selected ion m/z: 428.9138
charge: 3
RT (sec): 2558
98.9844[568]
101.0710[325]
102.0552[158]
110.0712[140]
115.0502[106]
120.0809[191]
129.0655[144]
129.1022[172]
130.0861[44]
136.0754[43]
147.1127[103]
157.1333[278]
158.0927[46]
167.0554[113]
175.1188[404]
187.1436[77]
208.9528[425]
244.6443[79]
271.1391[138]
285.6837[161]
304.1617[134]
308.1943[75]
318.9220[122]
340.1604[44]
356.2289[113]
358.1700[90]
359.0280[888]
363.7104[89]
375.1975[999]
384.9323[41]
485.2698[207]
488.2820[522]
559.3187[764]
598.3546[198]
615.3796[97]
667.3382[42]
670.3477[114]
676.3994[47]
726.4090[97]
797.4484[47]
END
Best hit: LK(gg)ELQAIAER, probability 0.99
Modifications: a diglycine remnant of ubiquitin on K2; Mass error: -0.1 ppm; Bonds covered: 8 of 9; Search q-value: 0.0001; Source protein: Voltage-gated potassium channel subunit beta-2 (Kcnab2, P62482); Position in protein: 289-298
Marked peaks: {"101.0710": "Q immonium", "102.0552": "E immonium", "158.0927": "y(1)-NH3", "175.1188": "y(1)", "244.6443": "y(4)^2+", "304.1617": "y(2)", "356.2289": "b(2)", "358.1700": "y(3)-NH3", "363.7104": "b(5)^2+", "375.1975": "y(3)", "485.2698": "b(3)", "488.2820": "y(4)", "559.3187": "y(5)", "598.3546": "b(4)", "670.3477": "y(6)-NH3", "726.4090": "b(5)", "797.4484": "b(6)"}

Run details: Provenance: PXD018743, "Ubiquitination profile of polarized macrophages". The biological material was derived from Mus musculus. The sample: material: macrophages; treatment: interleukin-4; extract: K-ε-GG ubiquitin remnant peptide enrichment. Protein digestion was performed with trypsin. The peptide ions were fragmented by HCD; the mass spectrometer was Q Exactive.